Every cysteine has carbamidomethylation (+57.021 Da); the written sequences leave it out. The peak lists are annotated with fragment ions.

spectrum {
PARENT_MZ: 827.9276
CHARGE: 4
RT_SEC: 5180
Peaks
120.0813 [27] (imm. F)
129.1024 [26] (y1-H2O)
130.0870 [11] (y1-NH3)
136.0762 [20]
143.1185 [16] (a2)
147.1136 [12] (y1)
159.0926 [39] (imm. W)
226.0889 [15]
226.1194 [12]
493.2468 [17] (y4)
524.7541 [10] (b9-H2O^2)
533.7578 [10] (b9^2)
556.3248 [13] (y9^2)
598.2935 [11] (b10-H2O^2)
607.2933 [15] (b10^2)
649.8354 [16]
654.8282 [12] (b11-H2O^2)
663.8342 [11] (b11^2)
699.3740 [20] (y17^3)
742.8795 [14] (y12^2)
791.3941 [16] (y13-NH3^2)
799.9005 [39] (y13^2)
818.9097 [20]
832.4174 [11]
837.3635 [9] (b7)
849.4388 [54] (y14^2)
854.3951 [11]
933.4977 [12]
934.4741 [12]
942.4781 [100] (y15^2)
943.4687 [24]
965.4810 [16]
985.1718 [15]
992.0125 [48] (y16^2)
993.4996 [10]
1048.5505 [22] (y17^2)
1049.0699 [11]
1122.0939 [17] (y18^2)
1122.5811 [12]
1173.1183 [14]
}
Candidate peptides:
1) GIWHNDNKTFLVWVNEEDHLRVISMQK | probable
Monoisotopic mass: 3307.6561 Da | Mass error: +7.6 ppm | Intensity explained: 71% | Backbone bonds with an ion: 11 of 26 | Neutral mass: 3307.681 Da | Order not fixed by the main ion series: G1-N7, K8-T9, E16-D18, H19-I23, S24-Q26

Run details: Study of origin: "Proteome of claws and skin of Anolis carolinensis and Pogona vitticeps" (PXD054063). Species in the dataset: Anolis carolinensis and Pogona vitticeps. The study tests whether genes linked to claws (hair keratin homologs and epidermal differentiation complex genes EDYM1 and EDCCs) are expressed as proteins in lizard claws. Claws or claw-bearing toes and skin of the green anole and bearded dragon were compared by shotgun proteomics. Conditions of this sample: material: back skin. The proteins underwent trypsin digestion. Spectra were acquired by HCD fragmentation; the instrument was Orbitrap Exploris 480.